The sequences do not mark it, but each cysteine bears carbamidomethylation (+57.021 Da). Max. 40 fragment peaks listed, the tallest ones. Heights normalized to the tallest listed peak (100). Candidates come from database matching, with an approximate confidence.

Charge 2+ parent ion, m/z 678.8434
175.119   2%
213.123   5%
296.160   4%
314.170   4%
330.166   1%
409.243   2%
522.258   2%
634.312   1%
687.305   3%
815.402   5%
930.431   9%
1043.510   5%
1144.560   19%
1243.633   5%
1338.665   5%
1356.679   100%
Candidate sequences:
#1 (ac)-AVTLDKDAYYR | 99%
Mods: acetylation on the N-terminus
Theoretical neutral mass: 1355.6721 Da
Precursor error: +0.1 ppm
Explained intensity: 96%
Protein's organism: Homo sapiens
Measured neutral mass: 1355.672 Da
Peak annotations:
175.119	y1 +R
687.305	y5
815.402	y6 +K
930.431	y7 +D
1043.510	y8 +L
522.258	y8(2+)
1144.560	y9 +T
1243.633	y10 +V
213.123	b2 +(ac)-AV
314.170	b3 +T
296.160	b3-18
409.243	b4-18
1356.679	prec
330.166	int. TLD

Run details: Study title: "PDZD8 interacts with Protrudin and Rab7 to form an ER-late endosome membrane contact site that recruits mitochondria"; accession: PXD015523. The biological source of the sample is Homo sapiens. Proteins were cut into peptides with trypsin. Instrument | Q Exactive Plus. The peak lists were processed by MaxQuant, which moves fragments of known charge to their 1+ m/z.